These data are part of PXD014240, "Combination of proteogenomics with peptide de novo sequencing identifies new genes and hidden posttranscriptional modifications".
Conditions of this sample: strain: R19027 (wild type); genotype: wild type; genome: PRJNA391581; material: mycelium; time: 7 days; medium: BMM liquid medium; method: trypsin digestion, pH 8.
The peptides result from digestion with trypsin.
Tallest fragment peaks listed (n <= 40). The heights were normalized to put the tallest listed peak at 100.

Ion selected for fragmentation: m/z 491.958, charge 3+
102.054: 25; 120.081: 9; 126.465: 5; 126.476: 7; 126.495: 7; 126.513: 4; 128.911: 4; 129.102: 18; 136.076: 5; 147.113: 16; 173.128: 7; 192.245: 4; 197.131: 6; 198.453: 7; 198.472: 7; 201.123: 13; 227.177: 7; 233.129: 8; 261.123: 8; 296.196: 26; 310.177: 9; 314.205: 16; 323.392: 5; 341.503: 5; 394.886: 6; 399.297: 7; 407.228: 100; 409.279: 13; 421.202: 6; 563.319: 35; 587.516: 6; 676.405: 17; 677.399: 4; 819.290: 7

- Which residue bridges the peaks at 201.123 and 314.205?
  Spacing 113.082 -> leucine or isoleucine (L/I), residue mass 113.084.

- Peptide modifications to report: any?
  No modifications to list.

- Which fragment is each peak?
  [(102.054, "imm(E)"), (129.102, "y1-18"), (136.076, "imm(Y)"), (147.113, "y1"), (173.128, "a2"), (201.123, "b2"), (227.177, "int IL"), (233.129, "int PY-28"), (261.123, "int PY"), (296.196, "b3-18"), (310.177, "y2"), (314.205, "b3"), (407.228, "y3"), (409.279, "b4-18"), (563.319, "y5"), (676.405, "y6")]

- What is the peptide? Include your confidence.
  ISILLEELGVPYK
Conf.: secure

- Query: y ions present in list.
  y1, y2, y3, y5 and y6.